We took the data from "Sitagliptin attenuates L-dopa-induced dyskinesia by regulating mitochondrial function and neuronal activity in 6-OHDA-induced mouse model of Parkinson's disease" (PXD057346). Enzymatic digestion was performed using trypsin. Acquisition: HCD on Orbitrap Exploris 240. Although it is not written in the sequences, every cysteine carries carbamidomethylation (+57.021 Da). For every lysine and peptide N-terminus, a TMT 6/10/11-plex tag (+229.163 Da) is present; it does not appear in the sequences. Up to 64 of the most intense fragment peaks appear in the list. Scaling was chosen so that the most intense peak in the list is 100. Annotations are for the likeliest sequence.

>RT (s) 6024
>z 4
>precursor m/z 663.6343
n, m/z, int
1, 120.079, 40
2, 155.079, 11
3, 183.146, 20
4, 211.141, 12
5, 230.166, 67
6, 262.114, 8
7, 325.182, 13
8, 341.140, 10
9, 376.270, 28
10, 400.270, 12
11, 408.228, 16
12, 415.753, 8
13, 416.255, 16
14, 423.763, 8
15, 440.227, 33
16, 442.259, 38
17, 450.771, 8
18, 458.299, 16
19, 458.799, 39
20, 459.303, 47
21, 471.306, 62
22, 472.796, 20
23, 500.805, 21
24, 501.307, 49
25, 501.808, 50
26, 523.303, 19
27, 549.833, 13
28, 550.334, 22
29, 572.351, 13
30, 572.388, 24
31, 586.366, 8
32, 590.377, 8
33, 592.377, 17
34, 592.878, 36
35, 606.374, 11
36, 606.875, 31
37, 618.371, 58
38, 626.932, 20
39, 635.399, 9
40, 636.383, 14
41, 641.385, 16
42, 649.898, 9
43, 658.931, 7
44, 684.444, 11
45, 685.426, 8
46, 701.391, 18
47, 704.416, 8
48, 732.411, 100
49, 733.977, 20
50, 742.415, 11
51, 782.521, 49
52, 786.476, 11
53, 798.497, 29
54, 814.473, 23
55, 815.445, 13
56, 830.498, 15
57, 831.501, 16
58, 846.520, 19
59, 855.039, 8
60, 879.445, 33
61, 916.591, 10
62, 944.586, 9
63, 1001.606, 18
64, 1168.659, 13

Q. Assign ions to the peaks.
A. imm F (120.079), tag ion (230.166), y(1) (376.270), b(2) (400.270), y(5)²⁺ (423.763), y(2)-CH4SO (459.303), b(3) (471.306), y(2) (523.303), internal VDK (572.351), y(3)-CH4SO (572.388), internal DKL (586.366), a(4) (590.377), b(4) (618.371), y(7)-CH4SO²⁺ (626.932), y(3) (636.383), y(7)²⁺ (658.931), internal EVDK (701.391), a(5) (704.416), b(5) (732.411), y(5)-CH4SO (782.521), y(10)-CH4SO²⁺ (798.497), b(6)-CH4SO (815.445), y(10)²⁺ (830.498), y(5) (846.520), b(6) (879.445)

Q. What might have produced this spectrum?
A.
1. GLAFNM(+15.99)IEVDKLPLLM(+15.99)K	very high, 99%

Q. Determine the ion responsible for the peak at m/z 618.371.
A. The annotation at m/z 618.371 is b(4), which stands for the first 4 residues (GLAF), charge 1+.

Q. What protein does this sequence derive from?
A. ATP-dependent RNA helicase DDX25 (Ddx25, Q9QY15), residues 443 to 459.

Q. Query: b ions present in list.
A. b2, b3, b4, b5 and b6.

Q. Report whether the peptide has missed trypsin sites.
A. 1 missed, following K11.